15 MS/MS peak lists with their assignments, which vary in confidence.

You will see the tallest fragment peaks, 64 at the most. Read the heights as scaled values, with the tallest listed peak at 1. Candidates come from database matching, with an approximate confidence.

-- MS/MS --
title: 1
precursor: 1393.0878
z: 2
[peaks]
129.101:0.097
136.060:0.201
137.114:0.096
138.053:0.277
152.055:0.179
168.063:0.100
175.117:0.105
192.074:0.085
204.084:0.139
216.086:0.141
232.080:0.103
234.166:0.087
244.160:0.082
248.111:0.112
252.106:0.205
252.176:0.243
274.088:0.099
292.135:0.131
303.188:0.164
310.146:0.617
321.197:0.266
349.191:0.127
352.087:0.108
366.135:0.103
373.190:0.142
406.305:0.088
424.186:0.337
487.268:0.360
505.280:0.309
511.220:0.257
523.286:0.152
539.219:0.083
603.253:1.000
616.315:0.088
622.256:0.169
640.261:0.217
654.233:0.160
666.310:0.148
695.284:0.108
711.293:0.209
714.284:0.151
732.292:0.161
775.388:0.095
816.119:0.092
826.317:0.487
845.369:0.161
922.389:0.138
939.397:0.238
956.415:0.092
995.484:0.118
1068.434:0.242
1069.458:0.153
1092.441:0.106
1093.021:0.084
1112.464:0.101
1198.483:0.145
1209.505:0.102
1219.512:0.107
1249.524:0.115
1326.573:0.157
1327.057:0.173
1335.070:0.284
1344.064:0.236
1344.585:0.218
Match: TAHNSEADLEESFNEHELEPSS(ph)PK(+8)
Estimated confidence: 0.90
Not ruled out: TAHNSEADLEESFNEHELEPS(ph)SPK(+8) (prob. 0.05)
Same sequence; the site is what is uncertain.
Share of listed intensity explained: 54% | Cleavages seen: 12 of 23
Matched peaks for the first candidate: y1-H2O at 137.114 | y2-H2O at 234.166 | int HN at 252.106 | y2 at 252.176 | b3-H2O at 292.135 | b3 at 310.146 | y3-H3PO4 at 321.197 | int PSS(ph) at 352.087 | b4 at 424.186 | y5-H3PO4 at 505.280 | b5 at 511.220 | y5 at 603.253 | b6-H2O at 622.256 | b6 at 640.261 | b7 at 711.293 | y6-H2O at 714.284 | y6 at 732.292 | b8 at 826.317 | y7 at 845.369 | b9 at 939.397 | y8-H2O at 956.415 | b10 at 1068.434 | p-H3PO4^2 at 1344.064 | p-H3PO4^2+i at 1344.585

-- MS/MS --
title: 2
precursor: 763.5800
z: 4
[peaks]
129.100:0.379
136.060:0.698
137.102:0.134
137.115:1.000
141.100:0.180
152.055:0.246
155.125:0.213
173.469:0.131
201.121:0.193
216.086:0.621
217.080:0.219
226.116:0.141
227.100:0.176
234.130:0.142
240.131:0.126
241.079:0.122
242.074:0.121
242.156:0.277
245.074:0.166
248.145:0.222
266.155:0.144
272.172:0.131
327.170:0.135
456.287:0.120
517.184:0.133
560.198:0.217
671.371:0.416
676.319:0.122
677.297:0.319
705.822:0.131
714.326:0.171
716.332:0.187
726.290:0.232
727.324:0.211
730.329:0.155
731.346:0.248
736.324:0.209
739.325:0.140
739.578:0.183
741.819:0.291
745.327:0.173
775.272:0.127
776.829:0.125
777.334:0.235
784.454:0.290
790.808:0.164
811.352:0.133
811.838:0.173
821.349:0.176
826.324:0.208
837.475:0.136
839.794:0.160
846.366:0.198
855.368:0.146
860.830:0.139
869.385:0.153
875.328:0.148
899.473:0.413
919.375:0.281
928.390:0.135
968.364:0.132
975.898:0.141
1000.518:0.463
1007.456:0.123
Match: not identified

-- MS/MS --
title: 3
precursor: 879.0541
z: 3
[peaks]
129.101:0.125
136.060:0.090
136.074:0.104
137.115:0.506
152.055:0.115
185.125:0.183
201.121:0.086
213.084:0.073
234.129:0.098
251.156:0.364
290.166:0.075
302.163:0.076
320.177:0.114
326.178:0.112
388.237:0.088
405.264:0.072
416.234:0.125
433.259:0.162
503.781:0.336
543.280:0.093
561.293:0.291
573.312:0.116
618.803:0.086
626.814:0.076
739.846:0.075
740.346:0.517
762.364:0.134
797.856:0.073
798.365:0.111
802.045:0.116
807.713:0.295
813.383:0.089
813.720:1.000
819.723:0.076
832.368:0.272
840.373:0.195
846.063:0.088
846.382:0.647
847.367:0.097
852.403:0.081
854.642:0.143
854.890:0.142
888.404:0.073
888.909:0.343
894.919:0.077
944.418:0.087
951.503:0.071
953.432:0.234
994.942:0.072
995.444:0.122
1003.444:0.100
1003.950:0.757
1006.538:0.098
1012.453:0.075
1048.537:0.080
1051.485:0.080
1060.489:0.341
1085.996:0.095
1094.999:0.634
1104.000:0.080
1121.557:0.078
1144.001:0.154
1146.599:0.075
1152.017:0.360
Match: K(+8)NS(ph)ITEIS(ph)DNEDDLLEYHR(+10)R(+10)
Estimated confidence: 0.98
Not ruled out: nothing close
Share of listed intensity explained: 46% | Cleavages seen: 8 of 19
Matched peaks: Y immonium at 136.074 | y1 at 185.125 | b2-NH3 at 234.129 | b2 at 251.156 | b3-H3PO4 at 320.177 | y4^2 at 326.178 | b4-H3PO4 at 433.259 | y7^2 at 503.781 | y8^2 at 561.293 | y9^2 at 618.803 | y11^2 at 740.346 | y12^2 at 797.856 | y12^2+i at 798.365 | y13-H3PO4^2 at 832.368 | p-H3PO4^3 at 846.382 | y14-H3PO4^2 at 888.909 | y15-H3PO4^2 at 953.432 | y16-H3PO4^2 at 1003.950 | y7 at 1006.538 | y17-H3PO4^2 at 1060.489 | y18-H3PO4^2 at 1144.001

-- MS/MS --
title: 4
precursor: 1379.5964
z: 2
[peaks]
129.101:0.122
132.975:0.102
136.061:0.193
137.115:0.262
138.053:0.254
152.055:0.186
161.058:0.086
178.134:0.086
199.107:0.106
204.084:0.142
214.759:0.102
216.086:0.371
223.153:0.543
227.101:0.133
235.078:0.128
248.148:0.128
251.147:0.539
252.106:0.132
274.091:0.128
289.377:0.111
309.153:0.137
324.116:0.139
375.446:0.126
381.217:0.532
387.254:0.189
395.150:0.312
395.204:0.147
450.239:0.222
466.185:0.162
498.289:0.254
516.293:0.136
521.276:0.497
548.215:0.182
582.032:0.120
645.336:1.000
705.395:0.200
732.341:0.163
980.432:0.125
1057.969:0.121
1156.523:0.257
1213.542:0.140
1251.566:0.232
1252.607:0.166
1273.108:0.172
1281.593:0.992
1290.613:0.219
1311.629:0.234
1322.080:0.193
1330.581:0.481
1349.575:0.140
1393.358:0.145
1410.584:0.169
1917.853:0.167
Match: not identified

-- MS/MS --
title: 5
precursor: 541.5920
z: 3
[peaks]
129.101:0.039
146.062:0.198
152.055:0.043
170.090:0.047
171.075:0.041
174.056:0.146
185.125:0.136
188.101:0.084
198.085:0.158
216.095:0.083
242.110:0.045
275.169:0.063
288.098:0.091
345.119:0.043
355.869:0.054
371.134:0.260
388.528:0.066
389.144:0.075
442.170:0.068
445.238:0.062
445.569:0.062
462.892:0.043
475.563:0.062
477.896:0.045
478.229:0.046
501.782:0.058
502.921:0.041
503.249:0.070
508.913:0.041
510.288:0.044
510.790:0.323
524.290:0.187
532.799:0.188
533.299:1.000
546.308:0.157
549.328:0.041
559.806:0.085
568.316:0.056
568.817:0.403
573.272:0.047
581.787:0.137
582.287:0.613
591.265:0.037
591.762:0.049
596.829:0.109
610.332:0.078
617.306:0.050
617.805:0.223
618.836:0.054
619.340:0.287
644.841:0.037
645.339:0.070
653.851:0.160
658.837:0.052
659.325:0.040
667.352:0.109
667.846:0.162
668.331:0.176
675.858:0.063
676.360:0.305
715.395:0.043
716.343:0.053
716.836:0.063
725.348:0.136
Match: (ac)-MNTAPSR(+10)PS(ph)PTR(+10)R(+10)
Estimated confidence: 0.95
Not ruled out: nothing close
Share of listed intensity explained: 59% | Cleavages seen: 6 of 12
Matched peaks: a1 at 146.062 | b1 at 174.056 | y1 at 185.125 | int NT-CO at 188.101 | int NT-H2O at 198.085 | int NT at 216.095 | y4^2 at 275.169 | b2 at 288.098 | b3-H2O at 371.134 | b3 at 389.144 | b4-H2O at 442.170 | y9-H3PO4^2 at 533.299 | y4 at 549.328 | y10-H3PO4^2 at 568.817 | y9^2 at 582.287 | y10^2 at 617.805 | y11-H3PO4^2 at 619.340 | y11-H2O^2 at 659.325 | y11^2 at 668.331 | y12-H3PO4^2 at 676.360 | y12-NH3^2 at 716.836 | y12^2 at 725.348

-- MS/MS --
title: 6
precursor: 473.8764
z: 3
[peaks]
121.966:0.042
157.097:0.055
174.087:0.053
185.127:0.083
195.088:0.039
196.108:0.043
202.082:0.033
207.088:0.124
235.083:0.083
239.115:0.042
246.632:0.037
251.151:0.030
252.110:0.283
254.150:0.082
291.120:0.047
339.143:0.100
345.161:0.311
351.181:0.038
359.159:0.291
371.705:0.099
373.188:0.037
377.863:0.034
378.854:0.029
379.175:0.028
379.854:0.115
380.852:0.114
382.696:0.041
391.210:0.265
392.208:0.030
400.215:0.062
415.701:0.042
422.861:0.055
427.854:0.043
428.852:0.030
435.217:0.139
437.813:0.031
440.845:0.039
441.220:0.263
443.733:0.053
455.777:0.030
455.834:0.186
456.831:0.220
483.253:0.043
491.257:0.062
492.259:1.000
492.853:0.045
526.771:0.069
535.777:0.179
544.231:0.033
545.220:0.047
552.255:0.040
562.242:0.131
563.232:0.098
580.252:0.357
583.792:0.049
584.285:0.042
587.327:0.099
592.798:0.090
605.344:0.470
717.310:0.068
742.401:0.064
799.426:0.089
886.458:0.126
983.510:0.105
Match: HNSPSGHLTHS(ph)R(+10)
Estimated confidence: 0.99
Not ruled out: nothing close
Share of listed intensity explained: 67% | Cleavages seen: 6 of 11
Matched peaks: int NS-CO at 174.087 | y1 at 185.127 | int GH at 195.088 | y3-H3PO4^2 at 196.108 | int NS at 202.082 | b2-NH3 at 235.083 | int TH at 239.115 | y4-H3PO4^2 at 246.632 | int HL at 251.151 | b2 at 252.110 | y2-H3PO4 at 254.150 | b3 at 339.143 | b7^2 at 359.159 | y6-H3PO4^2 at 371.705 | int PSGH at 379.175 | y3-H3PO4 at 391.210 | y3-H3PO4+i at 392.208 | y7-H3PO4^2 at 400.215 | b8^2 at 415.701 | p-H3PO4^3 at 441.220 | y8-H3PO4^2 at 443.733 | y4-H3PO4 at 492.259 | y10-H3PO4^2 at 535.777 | a6 at 552.255 | b6-H2O at 562.242 | b6 at 580.252 | y11-H3PO4^2 at 592.798 | y5-H3PO4 at 605.344 | b7 at 717.310 | y6-H3PO4 at 742.401 | y7-H3PO4 at 799.426 | y8-H3PO4 at 886.458 | y9-H3PO4 at 983.510

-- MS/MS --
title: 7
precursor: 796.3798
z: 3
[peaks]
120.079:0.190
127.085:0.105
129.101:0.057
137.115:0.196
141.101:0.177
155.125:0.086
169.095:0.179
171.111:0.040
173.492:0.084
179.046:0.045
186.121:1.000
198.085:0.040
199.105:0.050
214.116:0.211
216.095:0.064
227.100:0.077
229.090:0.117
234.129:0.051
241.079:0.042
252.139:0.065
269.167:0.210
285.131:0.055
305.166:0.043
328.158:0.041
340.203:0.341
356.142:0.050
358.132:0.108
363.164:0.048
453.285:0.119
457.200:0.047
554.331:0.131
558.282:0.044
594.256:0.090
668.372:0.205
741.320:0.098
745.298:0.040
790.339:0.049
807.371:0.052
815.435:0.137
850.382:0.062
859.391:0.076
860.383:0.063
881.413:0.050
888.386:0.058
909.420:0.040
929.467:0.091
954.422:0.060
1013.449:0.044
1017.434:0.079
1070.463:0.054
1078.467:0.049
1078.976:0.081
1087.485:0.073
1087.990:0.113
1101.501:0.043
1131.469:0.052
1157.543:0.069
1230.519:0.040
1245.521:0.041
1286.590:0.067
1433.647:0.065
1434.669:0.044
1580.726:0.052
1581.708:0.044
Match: NVNNEVHFFENNNFNTIANK(+8)
Estimated confidence: 0.99
Not ruled out: nothing close
Share of listed intensity explained: 73% | Cleavages seen: 15 of 19
Matched peaks: F immonium at 120.079 | y1-H2O at 137.115 | y1 at 155.125 | a2 at 186.121 | int NT-H2O at 198.085 | b2 at 214.116 | int NT at 216.095 | int NN at 229.090 | y2-NH3 at 252.139 | y2 at 269.167 | int HF at 285.131 | b3 at 328.158 | y3 at 340.203 | int NNE at 358.132 | int FNT at 363.164 | y4 at 453.285 | int VNNE at 457.200 | y5 at 554.331 | y6 at 668.372 | b7-NH3 at 790.339 | b7 at 807.371 | y7 at 815.435 | y14-H2O^2 at 850.382 | y14^2 at 859.391 | b14^2 at 860.383 | y8 at 929.467 | b8 at 954.422 | y18-H2O^2 at 1078.467 | y18-NH3^2 at 1078.976 | y18^2 at 1087.485 | y18^2+i at 1087.990 | b9 at 1101.501 | y10 at 1157.543 | b10 at 1230.519 | y11 at 1286.590 | y12 at 1433.647 | y12+i at 1434.669 | y13 at 1580.726 | y13+i at 1581.708

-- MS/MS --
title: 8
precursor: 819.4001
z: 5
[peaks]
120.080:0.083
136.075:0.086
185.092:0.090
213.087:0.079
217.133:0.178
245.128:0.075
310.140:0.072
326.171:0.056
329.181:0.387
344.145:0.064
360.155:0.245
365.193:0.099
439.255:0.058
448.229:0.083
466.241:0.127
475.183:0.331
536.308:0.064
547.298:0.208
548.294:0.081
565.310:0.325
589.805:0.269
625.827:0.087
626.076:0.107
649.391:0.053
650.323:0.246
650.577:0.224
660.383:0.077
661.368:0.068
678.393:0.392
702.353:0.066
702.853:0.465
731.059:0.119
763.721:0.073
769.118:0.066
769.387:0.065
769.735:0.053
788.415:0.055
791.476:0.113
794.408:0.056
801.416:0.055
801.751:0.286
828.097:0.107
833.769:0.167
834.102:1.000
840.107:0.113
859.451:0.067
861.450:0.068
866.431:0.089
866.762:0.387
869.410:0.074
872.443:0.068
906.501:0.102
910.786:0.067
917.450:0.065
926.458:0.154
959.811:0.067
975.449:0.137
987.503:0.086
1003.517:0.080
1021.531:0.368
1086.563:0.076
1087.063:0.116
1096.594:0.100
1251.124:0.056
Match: unidentified

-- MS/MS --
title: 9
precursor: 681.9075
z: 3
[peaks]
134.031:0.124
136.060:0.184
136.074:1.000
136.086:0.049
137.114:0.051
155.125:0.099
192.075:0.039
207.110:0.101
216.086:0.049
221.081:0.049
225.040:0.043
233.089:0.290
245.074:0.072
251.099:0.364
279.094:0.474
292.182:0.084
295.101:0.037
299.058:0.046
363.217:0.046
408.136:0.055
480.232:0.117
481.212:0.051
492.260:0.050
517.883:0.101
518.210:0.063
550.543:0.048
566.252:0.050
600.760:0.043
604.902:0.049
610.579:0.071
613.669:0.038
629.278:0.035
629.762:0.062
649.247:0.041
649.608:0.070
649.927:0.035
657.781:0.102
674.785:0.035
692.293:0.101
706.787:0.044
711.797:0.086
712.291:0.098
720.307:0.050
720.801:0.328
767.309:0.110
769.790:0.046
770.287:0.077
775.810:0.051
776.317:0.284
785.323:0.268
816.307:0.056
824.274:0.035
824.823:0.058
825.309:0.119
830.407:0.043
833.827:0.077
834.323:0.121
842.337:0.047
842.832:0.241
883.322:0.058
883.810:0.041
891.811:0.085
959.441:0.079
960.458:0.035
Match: YDEGS(ph)GGS(ph)GDEGR(+10)DEAHK(+8)
Estimated confidence: 0.99
Not ruled out: nothing close
Share of listed intensity explained: 44% | Cleavages seen: 9 of 17
Matched peaks: Y immonium at 136.074 | y1-H2O at 137.114 | y1 at 155.125 | int DE at 245.074 | a2 at 251.099 | b2 at 279.094 | y2 at 292.182 | y3 at 363.217 | b3 at 408.136 | y8^2 at 480.232 | y4 at 492.260 | y10^2 at 566.252 | y11-H3PO4^2 at 600.760 | y12-H3PO4^2 at 629.278 | p-H3PO4^3 at 649.247 | y13-H3PO4^2 at 657.781 | y15-H3PO4^2 at 769.790 | y15-H3PO4^2+i at 770.287 | y7 at 830.407 | y16-H3PO4^2 at 834.323 | y8 at 959.441 | y8+i at 960.458

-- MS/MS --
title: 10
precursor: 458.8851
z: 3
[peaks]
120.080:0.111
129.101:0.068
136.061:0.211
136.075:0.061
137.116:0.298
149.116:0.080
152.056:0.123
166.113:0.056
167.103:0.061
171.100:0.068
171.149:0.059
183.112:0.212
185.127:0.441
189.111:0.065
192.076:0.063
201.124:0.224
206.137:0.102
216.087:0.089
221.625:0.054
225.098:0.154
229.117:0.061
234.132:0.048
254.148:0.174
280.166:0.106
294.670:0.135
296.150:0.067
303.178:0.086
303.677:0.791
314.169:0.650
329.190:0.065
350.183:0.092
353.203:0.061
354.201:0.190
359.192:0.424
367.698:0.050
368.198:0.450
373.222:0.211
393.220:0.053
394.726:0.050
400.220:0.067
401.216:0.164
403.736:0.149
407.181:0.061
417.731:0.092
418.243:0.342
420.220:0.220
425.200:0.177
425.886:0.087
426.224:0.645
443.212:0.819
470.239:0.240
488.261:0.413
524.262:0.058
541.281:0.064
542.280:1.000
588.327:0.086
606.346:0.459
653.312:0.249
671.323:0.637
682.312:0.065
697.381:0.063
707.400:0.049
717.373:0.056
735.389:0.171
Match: R(+10)SFS(ph)K(+8)EVEER(+10)
Estimated confidence: 0.99
Not ruled out: nothing close
Share of listed intensity explained: 61% | Cleavages seen: 7 of 9
Matched peaks: F immonium at 120.080 | y1 at 185.127 | int EV-CO at 201.124 | int EV at 229.117 | b2 at 254.148 | b5-H3PO4^2 at 303.677 | y2 at 314.169 | b6-H3PO4^2 at 368.198 | a3 at 373.222 | b3 at 401.216 | b7-H3PO4^2 at 417.731 | y3-H2O at 425.200 | p-H3PO4^3 at 426.224 | y3 at 443.212 | b4-H3PO4 at 470.239 | y4-H2O at 524.262 | y4 at 542.280 | b5-H3PO4 at 606.346 | y5-H2O at 653.312 | y5 at 671.323 | b6-H3PO4 at 735.389

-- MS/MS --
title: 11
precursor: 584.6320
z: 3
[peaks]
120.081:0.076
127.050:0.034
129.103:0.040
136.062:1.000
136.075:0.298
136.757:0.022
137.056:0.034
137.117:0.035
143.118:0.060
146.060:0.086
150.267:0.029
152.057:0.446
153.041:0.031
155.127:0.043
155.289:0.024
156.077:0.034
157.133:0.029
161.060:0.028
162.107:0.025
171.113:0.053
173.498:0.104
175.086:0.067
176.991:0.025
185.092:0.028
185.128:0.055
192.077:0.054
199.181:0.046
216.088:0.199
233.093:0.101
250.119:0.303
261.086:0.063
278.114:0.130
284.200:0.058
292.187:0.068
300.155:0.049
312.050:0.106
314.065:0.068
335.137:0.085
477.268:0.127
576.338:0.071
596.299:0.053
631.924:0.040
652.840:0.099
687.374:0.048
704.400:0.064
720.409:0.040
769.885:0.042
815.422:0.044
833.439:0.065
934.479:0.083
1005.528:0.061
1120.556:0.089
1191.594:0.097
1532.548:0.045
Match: NYGILADATEQVGQHK(+8)
Estimated confidence: 0.99
Not ruled out: nothing close
Share of listed intensity explained: 40% | Cleavages seen: 13 of 15
Matched peaks: Y immonium at 136.075 | y1-H2O at 137.117 | y1 at 155.127 | a2 at 250.119 | b2-NH3 at 261.086 | b2 at 278.114 | int GIL at 284.200 | y2 at 292.187 | int LAD at 300.155 | b3 at 335.137 | y4 at 477.268 | y5 at 576.338 | y11^2 at 596.299 | y12^2 at 652.840 | y6-NH3 at 687.374 | y6 at 704.400 | y7-H2O at 815.422 | y7 at 833.439 | y8 at 934.479 | y9 at 1005.528 | y10 at 1120.556 | y11 at 1191.594

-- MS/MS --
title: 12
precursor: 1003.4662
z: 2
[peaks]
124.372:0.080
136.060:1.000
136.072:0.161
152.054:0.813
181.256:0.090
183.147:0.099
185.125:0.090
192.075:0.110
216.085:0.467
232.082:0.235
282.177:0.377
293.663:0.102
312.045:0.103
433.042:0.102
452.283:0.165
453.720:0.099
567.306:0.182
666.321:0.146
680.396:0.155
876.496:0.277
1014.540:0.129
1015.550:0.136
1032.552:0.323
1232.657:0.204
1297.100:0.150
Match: no confident match

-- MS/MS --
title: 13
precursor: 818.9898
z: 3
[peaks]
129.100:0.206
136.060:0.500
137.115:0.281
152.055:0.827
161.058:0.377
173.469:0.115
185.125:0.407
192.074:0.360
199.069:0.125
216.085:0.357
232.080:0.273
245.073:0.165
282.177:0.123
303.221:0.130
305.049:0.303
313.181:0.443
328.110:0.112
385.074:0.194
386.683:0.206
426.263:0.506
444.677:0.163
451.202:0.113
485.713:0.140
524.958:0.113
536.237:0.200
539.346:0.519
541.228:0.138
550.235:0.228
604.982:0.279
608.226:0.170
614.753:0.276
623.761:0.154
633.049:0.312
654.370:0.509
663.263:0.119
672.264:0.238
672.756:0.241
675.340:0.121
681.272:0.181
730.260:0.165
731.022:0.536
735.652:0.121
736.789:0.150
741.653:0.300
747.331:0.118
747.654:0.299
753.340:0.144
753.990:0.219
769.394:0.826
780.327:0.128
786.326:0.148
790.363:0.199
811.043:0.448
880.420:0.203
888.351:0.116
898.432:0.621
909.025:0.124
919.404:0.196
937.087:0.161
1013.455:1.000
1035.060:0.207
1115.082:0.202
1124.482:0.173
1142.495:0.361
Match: R(+10)K(+8)TS(ph)SDDES(ph)EEDEDDLLQR(+10)
Estimated confidence: 0.40
Not ruled out: R(+10)K(+8)TSS(ph)DDES(ph)EEDEDDLLQR(+10) (prob. 0.40); R(+10)K(+8)T(ph)SSDDES(ph)EEDEDDLLQR(+10) (prob. 0.15)
Same sequence; the site is what is uncertain.
Matched peaks for the first candidate: y1 at 185.125 | int DE at 245.073 | b2 at 303.221 | y2 at 313.181 | y3 at 426.263 | b7^2 at 444.677 | y4 at 539.346 | b10-H3PO4^2 at 608.226 | y5 at 654.370 | b11-H3PO4^2 at 672.756 | b6-H3PO4 at 675.340 | b12-H3PO4^2 at 730.260 | y6 at 769.394 | p-H3PO4^3 at 786.326 | b7-H3PO4 at 790.363 | y7-H2O at 880.420 | b7 at 888.351 | y7 at 898.432 | b8-H3PO4 at 919.404 | y8 at 1013.455 | y9-H2O at 1124.482 | y9 at 1142.495

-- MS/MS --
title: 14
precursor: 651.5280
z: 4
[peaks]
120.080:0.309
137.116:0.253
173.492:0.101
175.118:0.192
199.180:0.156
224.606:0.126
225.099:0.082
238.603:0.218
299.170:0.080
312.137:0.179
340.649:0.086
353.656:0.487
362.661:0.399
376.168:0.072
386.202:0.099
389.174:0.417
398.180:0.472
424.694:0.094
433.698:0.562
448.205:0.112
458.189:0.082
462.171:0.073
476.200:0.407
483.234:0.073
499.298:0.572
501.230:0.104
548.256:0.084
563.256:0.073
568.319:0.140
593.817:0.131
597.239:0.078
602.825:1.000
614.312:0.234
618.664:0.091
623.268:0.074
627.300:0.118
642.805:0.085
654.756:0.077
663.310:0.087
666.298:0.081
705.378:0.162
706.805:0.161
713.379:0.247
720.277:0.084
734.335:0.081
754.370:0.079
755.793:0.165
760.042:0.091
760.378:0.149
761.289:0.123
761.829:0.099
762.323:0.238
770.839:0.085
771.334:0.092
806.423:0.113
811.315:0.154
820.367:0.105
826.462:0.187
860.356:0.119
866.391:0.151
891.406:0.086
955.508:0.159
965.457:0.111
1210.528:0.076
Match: HSGGHFTAAVQAMDC(cam)ETHS(ph)PQVR
Estimated confidence: 0.99
Not ruled out: nothing close
Share of listed intensity explained: 61% | Cleavages seen: 14 of 22
Matched peaks: F immonium at 120.080 | y1 at 175.118 | b2 at 225.099 | b5^2 at 238.603 | int AVQ at 299.170 | b6^2 at 312.137 | b7-H2O^2 at 353.656 | b7^2 at 362.661 | b8-H2O^2 at 389.174 | b8^2 at 398.180 | b9-H2O^2 at 424.694 | b9^2 at 433.698 | a5 at 448.205 | b5-H2O at 458.189 | b5 at 476.200 | b10^2 at 483.234 | y4 at 499.298 | y9-H3PO4^2 at 548.256 | y5-H3PO4 at 568.319 | y9^2 at 597.239 | b6 at 623.268 | y10^2 at 654.756 | y5 at 666.298 | y6-H3PO4 at 705.378 | y12-H3PO4^2 at 706.805 | y11^2 at 720.277 | y12^2 at 755.793 | y13-H3PO4^2 at 770.839 | y13-H3PO4^2+i at 771.334 | y7-H3PO4 at 806.423 | y13-NH3^2 at 811.315 | y14-H3PO4^2 at 820.367 | y14-H2O^2 at 860.356 | b9 at 866.391 | y16-H3PO4^2 at 891.406 | b10 at 965.457 | y10-H3PO4 at 1210.528

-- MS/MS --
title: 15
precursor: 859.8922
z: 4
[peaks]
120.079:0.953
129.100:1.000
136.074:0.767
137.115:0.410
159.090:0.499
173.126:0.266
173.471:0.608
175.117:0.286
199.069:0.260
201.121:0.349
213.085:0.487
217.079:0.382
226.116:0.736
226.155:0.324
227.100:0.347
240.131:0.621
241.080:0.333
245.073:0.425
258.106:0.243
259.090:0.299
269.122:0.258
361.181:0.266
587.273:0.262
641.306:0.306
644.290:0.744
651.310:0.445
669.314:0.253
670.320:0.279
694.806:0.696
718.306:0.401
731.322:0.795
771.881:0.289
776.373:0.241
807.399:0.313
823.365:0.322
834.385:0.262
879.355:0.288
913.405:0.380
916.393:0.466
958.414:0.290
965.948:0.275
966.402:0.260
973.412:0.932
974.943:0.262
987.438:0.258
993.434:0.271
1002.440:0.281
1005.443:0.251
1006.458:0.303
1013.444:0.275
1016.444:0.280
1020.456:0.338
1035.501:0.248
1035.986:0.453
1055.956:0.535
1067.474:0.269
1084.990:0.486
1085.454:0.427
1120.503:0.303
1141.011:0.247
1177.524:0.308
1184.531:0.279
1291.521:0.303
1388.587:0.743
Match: unassigned

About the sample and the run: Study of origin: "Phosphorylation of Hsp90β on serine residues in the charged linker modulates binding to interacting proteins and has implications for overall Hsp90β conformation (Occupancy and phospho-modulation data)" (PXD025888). Sample species: Homo sapiens. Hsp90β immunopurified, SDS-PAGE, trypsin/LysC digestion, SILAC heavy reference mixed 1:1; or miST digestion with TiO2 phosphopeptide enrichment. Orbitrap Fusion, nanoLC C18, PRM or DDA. Instrument | Orbitrap Fusion.